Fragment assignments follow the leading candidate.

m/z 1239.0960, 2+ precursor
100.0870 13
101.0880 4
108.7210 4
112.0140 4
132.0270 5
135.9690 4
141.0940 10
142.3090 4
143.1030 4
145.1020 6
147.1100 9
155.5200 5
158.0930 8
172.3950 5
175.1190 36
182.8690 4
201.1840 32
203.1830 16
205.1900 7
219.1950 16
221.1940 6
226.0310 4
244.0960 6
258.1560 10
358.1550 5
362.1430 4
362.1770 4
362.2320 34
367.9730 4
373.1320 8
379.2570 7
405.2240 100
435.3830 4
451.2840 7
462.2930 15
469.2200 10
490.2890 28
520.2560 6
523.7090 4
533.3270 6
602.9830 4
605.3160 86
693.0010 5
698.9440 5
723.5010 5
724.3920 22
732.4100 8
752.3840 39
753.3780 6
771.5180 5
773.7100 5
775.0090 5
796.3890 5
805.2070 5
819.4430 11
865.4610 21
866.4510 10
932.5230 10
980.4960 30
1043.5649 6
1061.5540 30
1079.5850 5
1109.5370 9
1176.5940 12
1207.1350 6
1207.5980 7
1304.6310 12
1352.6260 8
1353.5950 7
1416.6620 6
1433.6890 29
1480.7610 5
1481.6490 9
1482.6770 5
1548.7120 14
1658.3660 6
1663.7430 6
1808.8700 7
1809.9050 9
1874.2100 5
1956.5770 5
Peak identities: 175.1190: y1 | 469.2200: y3 | 796.3890: y6 | 362.2320: b1 | 490.2890: b2 | 605.3160: b3 | 752.3840: b4 | 865.4610: b5 | 980.4960: b6 | 1109.5370: b7 | 1352.6260: b9 | 1481.6490: b10 | 158.0930: y1-NH3 | 258.1560: y2-CH4SO | 405.2240: y3-CH4SO | 1061.5540: y9-CH4SO | 1433.6890: y12-CH4SO | 1548.7120: y13-CH4SO | 1808.8700: y15-CH4SO | 1663.7430: b12-H2O | 462.2930: a2 | 724.3920: a4 | 373.1320: internal-DEQ
Peptide: (+304.21)-GQDFIDEQDELSVLDFM(+15.99)R - 99%
PTMs: an iTRAQ 8-plex tag on the N-terminus and oxidation on M17
Bond coverage: 12 of 17
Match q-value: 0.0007
Protein's organism: Phaeodactylum tricornutum
Order taken from the database: Q8-D9, L11-S12, V13-D15, F16-M17

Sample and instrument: The sample was taken from Phaeodactylum tricornutum. Conditions of this sample: material: cells. Digested with trypsin. For these measurements the instrument was LTQ Orbitrap Velos.